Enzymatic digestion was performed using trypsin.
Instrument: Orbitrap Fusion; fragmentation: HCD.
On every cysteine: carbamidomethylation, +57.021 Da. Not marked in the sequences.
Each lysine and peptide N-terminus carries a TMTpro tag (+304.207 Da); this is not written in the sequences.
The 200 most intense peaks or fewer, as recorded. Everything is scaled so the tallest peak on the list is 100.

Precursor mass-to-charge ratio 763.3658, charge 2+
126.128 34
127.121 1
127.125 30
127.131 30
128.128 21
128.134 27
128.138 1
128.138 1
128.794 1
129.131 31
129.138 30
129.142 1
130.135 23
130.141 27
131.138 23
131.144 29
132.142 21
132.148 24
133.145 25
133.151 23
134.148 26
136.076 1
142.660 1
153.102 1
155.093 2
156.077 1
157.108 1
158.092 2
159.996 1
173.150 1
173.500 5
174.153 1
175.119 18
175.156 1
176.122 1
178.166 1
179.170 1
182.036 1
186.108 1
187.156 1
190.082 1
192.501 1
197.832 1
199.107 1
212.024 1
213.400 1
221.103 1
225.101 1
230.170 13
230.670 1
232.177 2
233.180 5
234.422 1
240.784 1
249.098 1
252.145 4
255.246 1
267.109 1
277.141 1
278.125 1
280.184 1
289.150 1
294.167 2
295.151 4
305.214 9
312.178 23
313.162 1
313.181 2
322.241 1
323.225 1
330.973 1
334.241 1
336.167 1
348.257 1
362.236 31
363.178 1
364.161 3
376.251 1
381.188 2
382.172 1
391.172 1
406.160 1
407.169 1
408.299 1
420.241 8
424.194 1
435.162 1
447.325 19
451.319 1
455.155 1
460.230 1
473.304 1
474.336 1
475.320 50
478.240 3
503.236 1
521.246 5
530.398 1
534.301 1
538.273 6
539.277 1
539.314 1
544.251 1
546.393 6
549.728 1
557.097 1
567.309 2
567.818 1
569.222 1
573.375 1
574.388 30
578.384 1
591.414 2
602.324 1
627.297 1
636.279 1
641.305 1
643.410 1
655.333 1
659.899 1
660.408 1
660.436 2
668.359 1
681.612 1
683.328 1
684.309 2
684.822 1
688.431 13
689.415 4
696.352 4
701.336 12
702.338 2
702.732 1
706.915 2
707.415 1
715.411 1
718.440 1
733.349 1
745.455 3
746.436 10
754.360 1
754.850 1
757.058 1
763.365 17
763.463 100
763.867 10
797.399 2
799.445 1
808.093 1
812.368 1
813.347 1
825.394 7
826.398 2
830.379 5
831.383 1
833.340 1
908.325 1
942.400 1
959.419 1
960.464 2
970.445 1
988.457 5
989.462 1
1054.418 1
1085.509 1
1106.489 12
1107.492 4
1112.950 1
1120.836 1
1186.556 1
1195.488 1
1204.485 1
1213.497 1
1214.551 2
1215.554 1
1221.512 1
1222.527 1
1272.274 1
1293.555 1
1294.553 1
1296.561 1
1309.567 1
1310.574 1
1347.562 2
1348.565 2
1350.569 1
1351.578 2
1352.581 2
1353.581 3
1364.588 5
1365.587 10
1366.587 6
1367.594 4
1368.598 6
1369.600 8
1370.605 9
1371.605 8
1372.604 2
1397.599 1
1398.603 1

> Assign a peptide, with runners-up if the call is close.
DFEEYPEHR
Est. probability: 0.99

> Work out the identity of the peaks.
y1 at 175.119, y2 at 312.178, y4 at 538.273, y5 at 701.336, y6 at 830.379, y7 at 959.419, y8 at 1106.489, b1 at 420.241, b2 at 567.309, b3 at 696.352, b4 at 825.394, b5 at 988.457, b6 at 1085.509, b7 at 1214.551, y1-H2O at 157.108, y1-NH3 at 158.092, y2-H2O at 294.167, y2-NH3 at 295.151, y3-NH3 at 424.194, y4-NH3 at 521.246, y5-H2O at 683.328, y5-NH3 at 684.309, y6-H2O at 812.368, y6-NH3 at 813.347, y7-NH3 at 942.400, b5-H2O at 970.445, a2 at 539.314, a3 at 668.359, a4 at 797.399, a5 at 960.464, a7 at 1186.556, prec-H2O++ at 754.360, prec-NH3++ at 754.850, prec++ at 763.365, internal PEH at 364.161, internal FEE at 406.160, internal FEEY at 569.222, imm Y at 136.076, tag ion at 305.214, tag reporter at 126.128, tag reporter at 127.121, tag reporter at 127.125, tag reporter at 127.131, tag reporter at 128.128, tag reporter at 128.134, tag reporter at 128.138, tag reporter at 128.138, tag reporter at 129.131, tag reporter at 129.138, tag reporter at 129.142, tag reporter at 130.135, tag reporter at 130.141, tag reporter at 131.138, tag reporter at 131.144, tag reporter at 132.142, tag reporter at 132.148, tag reporter at 133.145, tag reporter at 133.151, tag reporter at 134.148, y1 M+1 at 176.122, y2 M+1 at 313.181, y4 M+1 at 539.277, y5 M+1 at 702.338, prec++ M+1 at 763.867, b4 M+1 at 826.398, y6 M+1 at 831.383, b5 M+1 at 989.462, y8 M+1 at 1107.492, b7 M+1 at 1215.554

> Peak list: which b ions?
b1, b2, b3, b4, b5, b6 and b7.